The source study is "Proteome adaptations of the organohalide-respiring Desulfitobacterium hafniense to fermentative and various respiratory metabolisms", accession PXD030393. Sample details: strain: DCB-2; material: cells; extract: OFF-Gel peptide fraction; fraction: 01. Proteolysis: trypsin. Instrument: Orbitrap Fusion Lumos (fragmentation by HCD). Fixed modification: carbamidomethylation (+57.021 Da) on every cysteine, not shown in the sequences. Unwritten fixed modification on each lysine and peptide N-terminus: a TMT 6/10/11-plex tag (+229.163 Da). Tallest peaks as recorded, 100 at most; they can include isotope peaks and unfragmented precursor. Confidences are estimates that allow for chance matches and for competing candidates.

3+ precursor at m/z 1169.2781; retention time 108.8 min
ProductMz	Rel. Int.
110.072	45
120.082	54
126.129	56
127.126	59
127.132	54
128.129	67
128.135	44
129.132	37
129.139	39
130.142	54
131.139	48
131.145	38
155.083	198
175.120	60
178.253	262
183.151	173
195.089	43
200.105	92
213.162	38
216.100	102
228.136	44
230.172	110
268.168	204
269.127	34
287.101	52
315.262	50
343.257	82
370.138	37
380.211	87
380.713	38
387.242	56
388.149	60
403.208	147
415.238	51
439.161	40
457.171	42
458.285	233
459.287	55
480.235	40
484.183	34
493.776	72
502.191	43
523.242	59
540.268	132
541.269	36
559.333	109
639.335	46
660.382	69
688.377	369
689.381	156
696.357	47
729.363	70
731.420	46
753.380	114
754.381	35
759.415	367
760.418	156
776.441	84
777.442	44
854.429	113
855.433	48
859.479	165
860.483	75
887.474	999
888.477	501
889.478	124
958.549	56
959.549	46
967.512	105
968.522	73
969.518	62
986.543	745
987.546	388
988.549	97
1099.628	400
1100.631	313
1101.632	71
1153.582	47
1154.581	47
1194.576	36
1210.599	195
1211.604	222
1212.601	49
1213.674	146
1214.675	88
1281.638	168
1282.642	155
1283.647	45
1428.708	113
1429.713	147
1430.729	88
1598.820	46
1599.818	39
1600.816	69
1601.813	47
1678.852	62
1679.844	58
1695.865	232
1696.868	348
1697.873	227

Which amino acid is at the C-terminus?
The residue is arginine (R).

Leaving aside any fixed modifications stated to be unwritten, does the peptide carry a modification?
Yes, the peptide is modified: deamidation on N2.

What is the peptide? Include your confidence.
IN(+0.98)TEAQVLNTDGNPIPGLFAGGEITGGVHGGNR, probability 0.99

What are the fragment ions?
175.120: y1+; 403.208: y4+; 540.268: y5+; 639.335: y6+; 696.357: y7+; 753.380: y8+; 854.429: y9+; 967.512: y10+; 1153.582: y12+; 1210.599: y13+; 1281.638: y14+; 1428.708: y15+; 1598.820: y17+; 1695.865: y18+; 343.257: b1+; 458.285: b2+; 559.333: b3+; 688.377: b4+; 759.415: b5+; 887.474: b6+; 986.543: b7+; 1099.628: b8+; 1213.674: b9+; 1600.816: b13+; 523.242: y5-NH3+; 1678.852: y18-NH3+; 315.262: a1+; 660.382: a4+; 731.420: a5+; 859.479: a6+; 958.549: a7+; 155.083: PG internal; 195.089: HG internal; 200.105: AQ internal; 213.162: VL internal; 216.100: NT internal; 228.136: QV internal; 268.168: IPG internal; 269.127: GNP internal; 287.101: DGN internal; 388.149: NTDG internal; 415.238: PGLF internal; 110.072: imm(H); 120.082: imm(F); 230.172: whole tag; 126.129: tag reporter; 127.126: tag reporter; 127.132: tag reporter; 128.129: tag reporter; 128.135: tag reporter; 129.132: tag reporter; 129.139: tag reporter; 130.142: tag reporter; 131.139: tag reporter; 131.145: tag reporter; 459.287: b2+ iso1; 541.269: y5+ iso1; 689.381: b4+ iso1; 754.381: y8+ iso1; 760.418: b5+ iso1; 855.433: y9+ iso1; 860.483: a6+ iso1; 888.477: b6+ iso1; 889.478: b6+ iso2; 959.549: a7+ iso1; 968.522: y10+ iso1; 969.518: y10+ iso2; 987.546: b7+ iso1; 988.549: b7+ iso2; 1100.631: b8+ iso1; 1101.632: b8+ iso2; 1154.581: y12+ iso1; 1211.604: y13+ iso1; 1212.601: y13+ iso2; 1214.675: b9+ iso1; 1282.642: y14+ iso1; 1283.647: y14+ iso2; 1429.713: y15+ iso1; 1599.818: y17+ iso1; 1601.813: b13+ iso1; 1679.844: y18-NH3+ iso1; 1696.868: y18+ iso1; 1697.873: y18+ iso2